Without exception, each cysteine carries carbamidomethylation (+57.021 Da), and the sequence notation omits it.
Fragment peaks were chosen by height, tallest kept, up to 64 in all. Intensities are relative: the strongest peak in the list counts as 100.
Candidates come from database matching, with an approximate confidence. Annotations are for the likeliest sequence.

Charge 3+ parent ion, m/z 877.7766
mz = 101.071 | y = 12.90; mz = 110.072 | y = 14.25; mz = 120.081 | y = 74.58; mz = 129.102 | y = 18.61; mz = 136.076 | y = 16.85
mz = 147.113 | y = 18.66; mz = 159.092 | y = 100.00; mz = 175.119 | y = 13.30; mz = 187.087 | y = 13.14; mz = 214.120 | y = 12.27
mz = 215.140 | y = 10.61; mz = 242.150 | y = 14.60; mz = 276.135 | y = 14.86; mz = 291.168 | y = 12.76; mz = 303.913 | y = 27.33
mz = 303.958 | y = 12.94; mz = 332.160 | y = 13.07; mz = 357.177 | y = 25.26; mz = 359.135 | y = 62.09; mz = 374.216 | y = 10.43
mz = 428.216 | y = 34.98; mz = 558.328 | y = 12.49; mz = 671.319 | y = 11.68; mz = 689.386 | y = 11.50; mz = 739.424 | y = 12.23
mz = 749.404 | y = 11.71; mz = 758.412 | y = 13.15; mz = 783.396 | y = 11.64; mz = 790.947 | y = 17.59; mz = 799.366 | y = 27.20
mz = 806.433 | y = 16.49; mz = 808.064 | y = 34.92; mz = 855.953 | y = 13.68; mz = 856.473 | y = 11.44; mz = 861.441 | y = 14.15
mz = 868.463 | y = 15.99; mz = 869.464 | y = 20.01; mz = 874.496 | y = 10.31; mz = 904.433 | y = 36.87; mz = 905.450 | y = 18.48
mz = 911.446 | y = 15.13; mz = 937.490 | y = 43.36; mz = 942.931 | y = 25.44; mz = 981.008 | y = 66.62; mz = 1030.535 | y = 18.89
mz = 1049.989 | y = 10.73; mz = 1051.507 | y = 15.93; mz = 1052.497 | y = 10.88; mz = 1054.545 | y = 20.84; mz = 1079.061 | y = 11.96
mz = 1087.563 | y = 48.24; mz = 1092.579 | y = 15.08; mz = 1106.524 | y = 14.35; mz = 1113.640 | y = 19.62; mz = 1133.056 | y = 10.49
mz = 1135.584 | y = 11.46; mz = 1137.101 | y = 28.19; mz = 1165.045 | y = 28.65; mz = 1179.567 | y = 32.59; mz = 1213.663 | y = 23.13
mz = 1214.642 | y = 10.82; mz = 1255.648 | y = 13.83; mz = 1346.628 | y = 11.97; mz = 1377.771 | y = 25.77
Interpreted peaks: y1 +R 175.119 | y7 739.424 | y8 +E 868.463 | y9 +W 1054.545 | y12 +PLI 1377.771 | y12 2+ 689.386 | y16 2+ 937.490 | y17 2+ +S 981.008 | y18 2+ +V 1030.535 | y19 2+ +N 1087.563 | y20 2+ +V 1137.101 | b3 +DGW 359.135 | b6 +VNV 671.319 | b21 2+ 1179.567 | y13-NH3 2+ 749.404 | y14-H2O 2+ 806.433 | y19-NH3 2+ 1079.061 | internal VN 214.120 | internal SPF 332.160 | Imm-H 110.072 | Imm-F 120.081 | Imm-W 159.092
Interpretation: DGWVNVSPFDHPLIWEGHASLVR
Probability correct: 99%
Modified residues: none | Backbone bonds with an ion: 11 of 22 | From protein: Serine dehydratase-like (Sdsl, Q8R238) | Residues: 134-156 | Stretches of unproven order: D1-W3, P8-H11, P12-I14, G17-L21

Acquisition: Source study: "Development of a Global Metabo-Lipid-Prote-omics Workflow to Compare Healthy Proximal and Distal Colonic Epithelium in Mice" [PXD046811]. Taxonomy: Mus musculus. Experimental condition: genotype: wild type; health: healthy. The peptides result from digestion with trypsin. The mass spectrometer used was Q Exactive HF-X, with HCD as the fragmentation method.